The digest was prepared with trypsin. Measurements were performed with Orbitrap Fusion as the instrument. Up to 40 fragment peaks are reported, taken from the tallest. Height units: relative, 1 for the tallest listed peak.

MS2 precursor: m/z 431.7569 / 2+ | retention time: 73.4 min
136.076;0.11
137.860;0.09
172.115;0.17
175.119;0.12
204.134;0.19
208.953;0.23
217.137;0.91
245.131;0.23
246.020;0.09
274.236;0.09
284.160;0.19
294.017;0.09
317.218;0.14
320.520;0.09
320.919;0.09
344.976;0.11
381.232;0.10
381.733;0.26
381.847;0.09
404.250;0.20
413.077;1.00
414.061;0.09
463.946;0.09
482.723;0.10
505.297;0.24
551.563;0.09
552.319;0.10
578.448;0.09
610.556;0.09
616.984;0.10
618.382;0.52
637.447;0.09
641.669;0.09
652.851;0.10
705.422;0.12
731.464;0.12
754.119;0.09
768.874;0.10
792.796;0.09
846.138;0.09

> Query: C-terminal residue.
Lysine, written K.

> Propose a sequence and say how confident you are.
MLLTSLGK
Match probability: 99%

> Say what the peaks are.
204.134 [y2] | 317.218 [y3] | 404.250 [y4] | 505.297 [y5] | 618.382 [y6] | 731.464 [y7] | 245.131 [b2] | 217.137 [a2]

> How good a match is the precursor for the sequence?
The theoretical m/z is 431.7570, which gives an error of -0.1 ppm.